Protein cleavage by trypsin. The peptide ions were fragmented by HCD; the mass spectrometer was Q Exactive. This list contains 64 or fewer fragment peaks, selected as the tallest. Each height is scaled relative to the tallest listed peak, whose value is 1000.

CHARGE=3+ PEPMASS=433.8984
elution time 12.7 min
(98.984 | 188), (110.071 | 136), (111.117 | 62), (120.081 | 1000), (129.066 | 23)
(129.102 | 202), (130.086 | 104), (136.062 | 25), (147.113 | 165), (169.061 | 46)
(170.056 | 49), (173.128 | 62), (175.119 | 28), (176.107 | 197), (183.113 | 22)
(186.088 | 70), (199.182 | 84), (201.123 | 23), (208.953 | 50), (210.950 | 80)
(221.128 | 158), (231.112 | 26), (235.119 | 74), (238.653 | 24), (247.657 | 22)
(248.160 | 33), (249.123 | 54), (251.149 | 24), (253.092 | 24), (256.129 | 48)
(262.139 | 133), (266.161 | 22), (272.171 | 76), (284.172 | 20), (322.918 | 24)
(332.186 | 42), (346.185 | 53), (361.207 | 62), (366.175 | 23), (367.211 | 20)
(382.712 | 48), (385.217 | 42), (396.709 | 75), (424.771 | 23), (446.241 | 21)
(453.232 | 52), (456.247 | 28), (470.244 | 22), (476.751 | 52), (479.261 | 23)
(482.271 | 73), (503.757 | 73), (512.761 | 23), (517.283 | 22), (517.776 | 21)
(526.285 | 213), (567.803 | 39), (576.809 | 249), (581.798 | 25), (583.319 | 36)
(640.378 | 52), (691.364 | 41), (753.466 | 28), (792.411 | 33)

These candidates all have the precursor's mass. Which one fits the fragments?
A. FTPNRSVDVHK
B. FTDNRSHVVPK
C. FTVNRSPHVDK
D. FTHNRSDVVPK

Answer: C

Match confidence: 0.99
Ion assignments:
| m/z | ion |
|---|---|
| 110.071 | imm(H) |
| 120.081 | imm(F) |
| 129.102 | y1-H2O |
| 130.086 | y1-NH3 |
| 147.113 | y1 |
| 173.128 | int. TV-CO |
| 183.113 | int. TV-H2O |
| 201.123 | int. TV |
| 221.128 | a2 |
| 231.112 | b2-H2O |
| 235.119 | int. PH |
| 249.123 | b2 |
| 262.139 | y2 |
| 361.207 | y3 |
| 470.244 | b8++ |
| 476.751 | y8++ |
| 517.283 | y9-H2O++ |
| 517.776 | y9-NH3++ |
| 526.285 | y9++ |
| 567.803 | y10-H2O++ |
| 576.809 | y10++ |